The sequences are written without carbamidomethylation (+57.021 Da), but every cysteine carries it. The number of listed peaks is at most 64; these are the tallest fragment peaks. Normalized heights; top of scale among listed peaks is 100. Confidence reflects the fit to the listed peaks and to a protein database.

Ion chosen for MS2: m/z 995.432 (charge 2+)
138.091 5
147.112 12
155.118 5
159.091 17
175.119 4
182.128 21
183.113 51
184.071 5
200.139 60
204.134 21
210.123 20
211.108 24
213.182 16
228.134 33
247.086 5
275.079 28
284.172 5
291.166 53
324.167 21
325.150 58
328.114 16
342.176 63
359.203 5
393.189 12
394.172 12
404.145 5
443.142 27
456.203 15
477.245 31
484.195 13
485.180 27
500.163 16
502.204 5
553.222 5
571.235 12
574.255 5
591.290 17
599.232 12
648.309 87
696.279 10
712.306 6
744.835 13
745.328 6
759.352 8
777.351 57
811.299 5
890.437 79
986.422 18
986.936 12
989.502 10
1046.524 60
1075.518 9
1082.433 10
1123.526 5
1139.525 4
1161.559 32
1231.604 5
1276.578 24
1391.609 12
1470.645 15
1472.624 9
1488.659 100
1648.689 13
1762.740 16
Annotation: y1 (147.112), y2 (204.134), y3 (291.166), y4 (477.245), y5 (591.290), y6 (648.309), y7 (777.351), y8 (890.437), y9 (989.502), y10 (1046.524), y11 (1161.559), y12 (1276.578), y13 (1391.609), y14 (1488.659), y14(2+) (744.835), y15 (1648.689), y16 (1762.740), b2 (228.134), b3 (342.176), b4 (502.204), y14-H2O (1470.645), b2-H2O (210.123), b2-NH3 (211.108), b3-H2O (324.167), b3-NH3 (325.150), b4-H2O (484.195), b4-NH3 (485.180), b6-H2O (696.279), b7-H2O (811.299), a2 (200.139), precursor-H2O(2+) (986.422), internal NC-CO (247.086), internal NC (275.079), internal PDD (328.114), internal PDDD (443.142), internal PDDDG (500.163), internal PDDDGV (599.232), immonium W (159.091)
First choice: QVNCPDDDGVLEGNWSGK (near certain, 99%)
PTMs: only the fixed ones
Molecular formula: C82H124N24O32S
Calculated mass: 1988.8534 Da
Explained intensity: 81%
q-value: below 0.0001
Residues the ladder does not order: Q1-V2

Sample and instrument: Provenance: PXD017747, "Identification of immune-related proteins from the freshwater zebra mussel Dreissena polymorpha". Organism of origin: Dreissena polymorpha. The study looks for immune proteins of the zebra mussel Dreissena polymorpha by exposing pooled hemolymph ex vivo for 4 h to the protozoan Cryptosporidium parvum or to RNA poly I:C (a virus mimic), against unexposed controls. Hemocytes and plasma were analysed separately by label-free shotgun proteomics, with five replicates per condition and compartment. The protease here was trypsin. Measurements were performed with Q Exactive HF as the instrument.